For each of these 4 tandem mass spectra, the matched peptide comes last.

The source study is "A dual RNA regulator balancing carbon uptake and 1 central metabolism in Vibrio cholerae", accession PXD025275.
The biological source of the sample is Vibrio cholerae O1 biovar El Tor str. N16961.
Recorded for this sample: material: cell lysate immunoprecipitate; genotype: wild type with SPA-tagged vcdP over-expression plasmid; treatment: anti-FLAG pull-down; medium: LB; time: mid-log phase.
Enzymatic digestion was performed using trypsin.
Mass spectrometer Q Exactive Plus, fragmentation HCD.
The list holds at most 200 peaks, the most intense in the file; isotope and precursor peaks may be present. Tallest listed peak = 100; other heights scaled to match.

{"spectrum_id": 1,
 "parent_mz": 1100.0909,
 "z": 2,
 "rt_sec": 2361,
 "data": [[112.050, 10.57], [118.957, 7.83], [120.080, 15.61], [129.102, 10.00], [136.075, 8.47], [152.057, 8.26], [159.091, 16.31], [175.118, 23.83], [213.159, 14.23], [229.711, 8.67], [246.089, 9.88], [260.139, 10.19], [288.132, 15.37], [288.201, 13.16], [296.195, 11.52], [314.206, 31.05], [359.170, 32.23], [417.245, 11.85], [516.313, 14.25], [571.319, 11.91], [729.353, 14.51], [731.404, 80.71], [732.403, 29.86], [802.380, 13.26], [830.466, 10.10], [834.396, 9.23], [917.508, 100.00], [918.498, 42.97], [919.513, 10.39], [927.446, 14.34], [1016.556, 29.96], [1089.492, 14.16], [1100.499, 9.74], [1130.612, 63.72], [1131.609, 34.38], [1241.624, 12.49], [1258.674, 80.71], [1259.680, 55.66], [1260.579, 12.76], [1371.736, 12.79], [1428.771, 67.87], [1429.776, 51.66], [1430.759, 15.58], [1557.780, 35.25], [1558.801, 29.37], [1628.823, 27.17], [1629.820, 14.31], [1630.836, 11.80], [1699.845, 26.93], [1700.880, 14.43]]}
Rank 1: VITWAAEGLQNVSVSQVELR
Conf.: confident, 99%
Next best: n/a
Mods: none
Theoretical neutral mass: 2198.1695 Da
Error: -1.0 ppm
What each peak is: 159.091 (imm. W); 175.118 (y1); 213.159 (b2); 260.139 (int(TW-CO)); 288.132 (int(TW)); 288.201 (y2); 296.195 (b3-H2O); 314.206 (b3); 359.170 (int(TWA)); 417.245 (y3); 516.313 (y4); 571.319 (b5); 731.404 (y6); 732.403 (y6 iso1); 830.466 (y7); 917.508 (y8); 1016.556 (y9); 1130.612 (y10); 1131.609 (y10 iso1); 1241.624 (y11-NH3); 1258.674 (y11); 1259.680 (y11 iso1); 1371.736 (y12); 1428.771 (y13); 1429.776 (y13 iso1)

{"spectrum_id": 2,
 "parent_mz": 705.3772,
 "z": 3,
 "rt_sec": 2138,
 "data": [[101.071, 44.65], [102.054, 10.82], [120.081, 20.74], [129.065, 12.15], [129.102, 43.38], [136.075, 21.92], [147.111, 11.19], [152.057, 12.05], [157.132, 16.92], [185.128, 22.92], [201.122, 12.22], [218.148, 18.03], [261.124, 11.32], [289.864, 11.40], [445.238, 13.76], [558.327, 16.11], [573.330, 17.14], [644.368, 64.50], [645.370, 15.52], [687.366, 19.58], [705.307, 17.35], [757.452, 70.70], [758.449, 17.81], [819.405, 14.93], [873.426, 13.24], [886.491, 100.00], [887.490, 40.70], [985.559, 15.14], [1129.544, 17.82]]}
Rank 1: ALLM[Oxidation]LEGEQQVEIAQQVAK
Conf.: confident, 99%
Next best: n/a
Mods: oxidation on M4
Theoretical neutral mass: 2113.1089 Da
Error: +0.4 ppm
What each peak is: 101.071 (imm. Q); 102.054 (imm. E); 129.102 (y1-H2O); 147.111 (y1); 157.132 (a2); 185.128 (b2); 201.122 (y2-NH3); 218.148 (y2); 261.124 (int(LM[Oxidation])); 558.327 (b5); 573.330 (y5); 644.368 (y6); 645.370 (y6 iso1); 687.366 (b6); 757.452 (y7); 758.449 (y7 iso1); 873.426 (b8); 886.491 (y8); 887.490 (y8 iso1); 985.559 (y9); 1129.544 (b10)

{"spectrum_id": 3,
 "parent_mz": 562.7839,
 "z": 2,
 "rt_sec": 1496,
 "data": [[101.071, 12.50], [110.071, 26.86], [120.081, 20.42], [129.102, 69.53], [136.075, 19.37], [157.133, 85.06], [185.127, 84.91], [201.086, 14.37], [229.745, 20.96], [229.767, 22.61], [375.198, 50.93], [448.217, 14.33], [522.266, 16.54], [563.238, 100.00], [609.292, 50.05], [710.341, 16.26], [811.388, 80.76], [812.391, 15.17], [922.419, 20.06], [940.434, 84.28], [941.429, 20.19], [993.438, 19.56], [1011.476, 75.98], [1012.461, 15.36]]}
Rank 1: IAETTSFGGNK
Conf.: confident, 99%
Next best: n/a
Mods: none
Theoretical neutral mass: 1123.5510 Da
Error: +2.0 ppm
What each peak is: 120.081 (imm. F); 129.102 (y1-H2O); 157.133 (a2); 185.127 (b2); 201.086 (int(AE)); 375.198 (y4); 522.266 (y5); 609.292 (y6); 710.341 (y7); 811.388 (y8); 812.391 (y8 iso1); 922.419 (y9-H2O); 940.434 (y9); 993.438 (y10-H2O); 1011.476 (y10)

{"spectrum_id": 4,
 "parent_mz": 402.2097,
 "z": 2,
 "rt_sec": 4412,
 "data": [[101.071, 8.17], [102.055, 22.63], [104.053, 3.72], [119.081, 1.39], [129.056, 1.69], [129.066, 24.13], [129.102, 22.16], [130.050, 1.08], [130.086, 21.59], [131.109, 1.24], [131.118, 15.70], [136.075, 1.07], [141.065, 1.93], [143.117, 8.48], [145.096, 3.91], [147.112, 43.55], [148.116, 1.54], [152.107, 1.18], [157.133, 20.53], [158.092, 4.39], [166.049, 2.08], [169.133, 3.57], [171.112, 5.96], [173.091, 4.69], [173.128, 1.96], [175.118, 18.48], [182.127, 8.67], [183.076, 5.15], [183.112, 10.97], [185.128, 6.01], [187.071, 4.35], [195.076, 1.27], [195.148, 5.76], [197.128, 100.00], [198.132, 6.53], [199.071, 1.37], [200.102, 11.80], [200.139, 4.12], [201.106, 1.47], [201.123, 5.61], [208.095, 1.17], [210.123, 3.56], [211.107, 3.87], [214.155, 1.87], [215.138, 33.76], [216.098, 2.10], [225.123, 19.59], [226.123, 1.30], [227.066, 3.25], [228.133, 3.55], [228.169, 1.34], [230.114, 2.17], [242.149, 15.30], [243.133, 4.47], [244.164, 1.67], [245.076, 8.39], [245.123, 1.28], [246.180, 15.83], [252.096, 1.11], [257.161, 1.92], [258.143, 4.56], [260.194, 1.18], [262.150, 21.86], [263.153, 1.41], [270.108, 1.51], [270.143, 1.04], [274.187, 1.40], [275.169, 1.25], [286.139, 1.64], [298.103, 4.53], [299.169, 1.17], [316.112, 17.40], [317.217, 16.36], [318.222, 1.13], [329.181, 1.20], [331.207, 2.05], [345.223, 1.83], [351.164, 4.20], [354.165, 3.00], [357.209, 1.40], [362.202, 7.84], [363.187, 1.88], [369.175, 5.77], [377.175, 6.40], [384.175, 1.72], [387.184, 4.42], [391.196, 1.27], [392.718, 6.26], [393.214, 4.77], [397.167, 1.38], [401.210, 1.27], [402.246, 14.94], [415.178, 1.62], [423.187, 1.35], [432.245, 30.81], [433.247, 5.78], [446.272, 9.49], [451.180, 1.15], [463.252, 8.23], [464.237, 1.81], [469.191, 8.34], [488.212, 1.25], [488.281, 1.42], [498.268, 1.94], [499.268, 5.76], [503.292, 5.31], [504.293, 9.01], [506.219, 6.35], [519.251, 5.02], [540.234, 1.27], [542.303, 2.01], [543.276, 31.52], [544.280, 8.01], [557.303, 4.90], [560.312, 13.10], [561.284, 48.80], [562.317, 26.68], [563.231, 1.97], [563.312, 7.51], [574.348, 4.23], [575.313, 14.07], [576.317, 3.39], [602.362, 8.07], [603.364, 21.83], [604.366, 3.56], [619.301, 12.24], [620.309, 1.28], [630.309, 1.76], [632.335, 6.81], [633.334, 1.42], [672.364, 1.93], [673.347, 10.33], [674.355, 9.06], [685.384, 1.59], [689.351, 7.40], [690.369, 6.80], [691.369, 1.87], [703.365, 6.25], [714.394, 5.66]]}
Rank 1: EIEDAVK
Conf.: confident, 99%
Next best: n/a
Mods: none
Theoretical neutral mass: 802.4072 Da
Error: -3.0 ppm
What each peak is: 102.055 (a1); 129.102 (y1-H2O); 130.086 (y1-NH3); 147.112 (y1); 148.116 (y1 iso1); 215.138 (a2); 225.123 (b2-H2O); 228.169 (y2-H2O); 243.133 (b2); 246.180 (y2); 286.139 (int(DAV)); 298.103 (int(EDA-H2O)); 316.112 (int(EDA)); 317.217 (y3); 318.222 (y3 iso1); 354.165 (b3-H2O); 415.178 (int(EDAV)); 432.245 (y4); 433.247 (y4 iso1); 469.191 (b4-H2O); 543.276 (y5-H2O); 544.280 (y5-H2O iso1); 561.284 (y5)